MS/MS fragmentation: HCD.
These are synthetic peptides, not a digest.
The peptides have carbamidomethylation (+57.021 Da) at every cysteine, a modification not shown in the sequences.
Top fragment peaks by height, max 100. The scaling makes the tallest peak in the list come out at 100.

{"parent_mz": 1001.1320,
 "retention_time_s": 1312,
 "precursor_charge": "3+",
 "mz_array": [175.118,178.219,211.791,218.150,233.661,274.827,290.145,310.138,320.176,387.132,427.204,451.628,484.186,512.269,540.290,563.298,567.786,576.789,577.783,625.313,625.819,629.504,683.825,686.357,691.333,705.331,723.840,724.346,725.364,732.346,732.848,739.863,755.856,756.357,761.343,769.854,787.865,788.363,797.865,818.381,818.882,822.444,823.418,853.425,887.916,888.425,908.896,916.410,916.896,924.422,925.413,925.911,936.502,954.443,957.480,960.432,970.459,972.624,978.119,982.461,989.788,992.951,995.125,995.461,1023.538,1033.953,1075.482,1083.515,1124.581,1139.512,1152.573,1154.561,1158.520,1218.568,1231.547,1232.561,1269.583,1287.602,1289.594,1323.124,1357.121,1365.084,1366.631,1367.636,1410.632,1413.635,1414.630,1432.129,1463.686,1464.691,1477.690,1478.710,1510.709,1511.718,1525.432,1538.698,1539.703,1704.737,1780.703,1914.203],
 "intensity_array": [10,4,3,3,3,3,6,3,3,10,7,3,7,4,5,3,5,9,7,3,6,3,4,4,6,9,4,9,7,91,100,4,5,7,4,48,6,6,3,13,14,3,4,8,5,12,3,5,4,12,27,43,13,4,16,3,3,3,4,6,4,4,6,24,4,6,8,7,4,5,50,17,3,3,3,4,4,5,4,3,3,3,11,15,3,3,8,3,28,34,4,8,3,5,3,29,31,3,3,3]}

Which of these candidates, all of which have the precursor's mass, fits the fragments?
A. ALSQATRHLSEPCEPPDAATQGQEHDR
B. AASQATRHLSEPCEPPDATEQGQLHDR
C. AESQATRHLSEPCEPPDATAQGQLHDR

Candidate B: AASQATRHLSEPCEPPDATEQGQLHDR.

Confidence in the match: very high, 99%
Peaks accounted for: y1 = 175.118; y2 = 290.145; int. PPD = 310.138; int. EPC = 387.132; y3 = 427.204; int. PCEP = 484.186; b10^2 = 512.269; y4 = 540.290; b11-H2O^2 = 567.786; b11^2 = 576.789; y10^2 = 577.783; b12^2 = 625.313; y12^2 = 683.825; b7 = 686.357; b13^2 = 705.331; y13-NH3^2 = 723.840; y6 = 725.364; y13^2 = 732.346; y13^2 M+1 = 732.848; b14-NH3^2 = 761.343; b14^2 = 769.854; y14-H2O^2 = 787.865; y14-NH3^2 = 788.363; b15^2 = 818.381; b15^2 M+1 = 818.882; b8 = 823.418; y7 = 853.425; y16-H2O^2 = 916.410; y16-NH3^2 = 916.896; b17^2 = 924.422; y16^2 = 925.413; y16^2 M+1 = 925.911; b9 = 936.502; y8 = 982.461; parent-H2O^3 = 995.125; parent-NH3^3 = 995.461; b10 = 1023.538; y9 = 1083.515; a11 = 1124.581; b11 = 1152.573; y10 = 1154.561; y20^2 = 1158.520; b23^2 = 1231.547; y11 = 1269.583; y12 = 1366.631; y12 M+1 = 1367.636; y13 = 1463.686; y13 M+1 = 1464.691; a14 = 1510.709; a14 M+1 = 1511.718; b14 = 1538.698; b14 M+1 = 1539.703